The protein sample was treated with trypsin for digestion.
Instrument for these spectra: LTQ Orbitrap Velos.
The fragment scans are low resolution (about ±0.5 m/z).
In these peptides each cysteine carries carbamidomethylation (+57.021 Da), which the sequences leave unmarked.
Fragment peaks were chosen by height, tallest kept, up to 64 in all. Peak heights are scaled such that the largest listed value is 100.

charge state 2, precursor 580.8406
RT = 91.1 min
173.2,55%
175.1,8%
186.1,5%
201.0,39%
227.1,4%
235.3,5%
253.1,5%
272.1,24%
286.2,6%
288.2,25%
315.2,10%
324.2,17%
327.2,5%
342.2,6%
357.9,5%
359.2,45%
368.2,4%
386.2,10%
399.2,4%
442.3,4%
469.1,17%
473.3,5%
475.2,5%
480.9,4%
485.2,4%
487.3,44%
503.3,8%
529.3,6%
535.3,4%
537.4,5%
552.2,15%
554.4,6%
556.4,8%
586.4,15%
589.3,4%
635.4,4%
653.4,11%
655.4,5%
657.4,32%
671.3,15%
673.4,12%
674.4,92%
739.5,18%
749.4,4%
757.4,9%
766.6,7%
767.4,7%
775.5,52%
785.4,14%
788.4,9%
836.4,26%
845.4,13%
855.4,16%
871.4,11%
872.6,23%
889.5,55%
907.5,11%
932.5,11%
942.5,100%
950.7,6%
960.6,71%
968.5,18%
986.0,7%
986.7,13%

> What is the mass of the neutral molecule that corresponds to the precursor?
Take the m/z, subtract 1.00728, multiply what remains by 2, and you get 1159.667 Da.

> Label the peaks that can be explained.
{"674.4": "y6", "960.6": "y9", "173.2": "a2", "889.5": "y8", "775.5": "y7", "359.2": "y3", "487.3": "b5", "201.0": "b2", "657.4": "y6-NH3", "288.2": "y2", "272.1": "b3", "872.6": "y8-NH3", "968.5": "b10-H2O", "855.4": "b9-H2O", "671.3": "b7-H2O", "785.4": "b8-NH3", "986.7": "b10", "845.4": "a9", "871.4": "y8-H2O", "386.2": "b4", "757.4": "y7-H2O", "175.1": "y1", "556.4": "y5-NH3", "342.2": "y3-NH3", "537.4": "y10++", "480.9": "y9++", "368.2": "b4-H2O"}

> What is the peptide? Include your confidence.
SLANTTTLAIR
Confidence: secure

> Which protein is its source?
Elongation factor 2 (CGC20_29810, A0A3Q8IIX7), residues 816 to 826; number of other genes with the same peptide: 7.

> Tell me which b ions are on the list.
b2, b3, b4, b5 and b10.

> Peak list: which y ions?
y1, y2, y3, y6, y7, y8, y9 and y10.

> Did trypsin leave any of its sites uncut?
No missed sites.